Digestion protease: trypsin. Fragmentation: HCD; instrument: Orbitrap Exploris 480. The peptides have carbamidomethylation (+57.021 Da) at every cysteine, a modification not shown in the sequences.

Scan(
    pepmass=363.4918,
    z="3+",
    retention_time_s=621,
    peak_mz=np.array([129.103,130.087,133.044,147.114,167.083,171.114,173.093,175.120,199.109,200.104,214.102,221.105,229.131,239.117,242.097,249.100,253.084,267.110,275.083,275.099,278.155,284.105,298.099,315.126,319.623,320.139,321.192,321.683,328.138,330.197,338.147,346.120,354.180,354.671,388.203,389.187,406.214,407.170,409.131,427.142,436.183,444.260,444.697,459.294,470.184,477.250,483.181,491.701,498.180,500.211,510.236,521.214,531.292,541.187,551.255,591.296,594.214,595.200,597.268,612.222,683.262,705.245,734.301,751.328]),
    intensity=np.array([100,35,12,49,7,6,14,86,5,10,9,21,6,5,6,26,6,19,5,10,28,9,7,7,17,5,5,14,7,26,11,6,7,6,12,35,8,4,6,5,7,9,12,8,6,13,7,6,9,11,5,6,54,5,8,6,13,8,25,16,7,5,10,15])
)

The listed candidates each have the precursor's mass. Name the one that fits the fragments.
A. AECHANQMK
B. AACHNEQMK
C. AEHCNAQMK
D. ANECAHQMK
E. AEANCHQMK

C fits best. Looking at matched b and y ions, we get 7 for A, 4 for B, 11 for C, 5 for D and 5 for E.

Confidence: confident, 99%
Fragment matches:
ion	m/z
y1-H2O	129.103
y1-NH3	130.087
C(cam) immonium	133.044
y1	147.114
a2	173.093
y2	278.155
b5-NH3(2+)	298.099
b3-H2O	320.139
b3	338.147
int(CNA)	346.120
y3-H2O	388.203
y3-NH3	389.187
y3	406.214
int(EHC-H2O)	409.131
int(EHC)	427.142
y7-NH3(2+)	436.183
y7(2+)	444.697
a4	470.184
y4	477.250
int(HCNA)	483.181
b4	498.180
y8-H2O(2+)	500.211
int(EHCN)	541.187
y5	591.296
b5-H2O	594.214
b5-NH3	595.200
b5	612.222
b6	683.262
y6-NH3	734.301
y6	751.328